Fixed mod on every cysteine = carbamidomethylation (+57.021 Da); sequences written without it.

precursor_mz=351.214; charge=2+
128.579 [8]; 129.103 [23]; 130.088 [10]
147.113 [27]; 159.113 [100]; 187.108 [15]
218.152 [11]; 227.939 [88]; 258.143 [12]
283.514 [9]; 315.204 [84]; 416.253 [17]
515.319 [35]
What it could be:
* SVVTPAK [confident]
Modifications: none
Chemical formula: C31H56N8O10
Share of listed intensity explained: 73%
Bond coverage: 5 of 6
Protein: palmitoyl-protein hydrolase (LYPLA2, G5BHY2)
Protein positions: 193-199
Protein's organism: Heterocephalus glaber
Stretches of unproven order: S1-V2
Marked peaks:
159.113 → a(2)
315.204 → y(3)
515.319 → y(5)
147.113 → y(1)
129.103 → y(1)-H2O
416.253 → y(4)
187.108 → b(2)
218.152 → y(2)
130.088 → y(1)-NH3

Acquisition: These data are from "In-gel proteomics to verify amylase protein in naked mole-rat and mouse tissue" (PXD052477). Organisms in this study: Mus musculus and Heterocephalus glaber. The sample: extract: in-gel tryptic digest. Peptides were generated by digestion with trypsin. Acquisition: HCD on Orbitrap Exploris 480.